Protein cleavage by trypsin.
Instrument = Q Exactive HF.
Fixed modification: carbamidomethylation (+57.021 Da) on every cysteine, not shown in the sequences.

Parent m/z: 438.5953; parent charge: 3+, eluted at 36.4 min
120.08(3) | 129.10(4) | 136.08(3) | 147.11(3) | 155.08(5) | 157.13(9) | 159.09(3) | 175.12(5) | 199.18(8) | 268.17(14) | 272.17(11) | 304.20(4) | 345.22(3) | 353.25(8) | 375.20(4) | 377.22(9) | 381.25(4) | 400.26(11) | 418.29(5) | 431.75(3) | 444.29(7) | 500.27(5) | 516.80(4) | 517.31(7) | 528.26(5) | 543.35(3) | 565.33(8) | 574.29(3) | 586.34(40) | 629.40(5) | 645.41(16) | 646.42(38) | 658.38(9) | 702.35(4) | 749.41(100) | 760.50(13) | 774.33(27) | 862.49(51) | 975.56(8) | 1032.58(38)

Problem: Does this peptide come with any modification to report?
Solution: No modification to report.

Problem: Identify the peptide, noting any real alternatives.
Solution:
1. AIPGLIYWKPR	firm, 99%

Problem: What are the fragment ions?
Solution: 136.08 imm. Y | 155.08 internal PG | 157.13 a2 | 159.09 imm. W | 175.12 y1 | 268.17 internal IPG | 272.17 y2 | 375.20 y5^2 | 377.22 y9^3 | 381.25 internal IPGL | 400.26 y3 | 431.75 y6^2 | 516.80 y8^2 | 565.33 y9^2 | 586.34 y4 | 749.41 y5 | 862.49 y6 | 975.56 y7 | 1032.58 y8
Likely co-fragmented peptide: RGGAWMDVVLGR, charge 3, m/z 439.57; its peaks: 345.22 y3 | 444.29 y4 | 528.26 b5 | 543.35 y5 | 658.38 y6 | 774.33 b7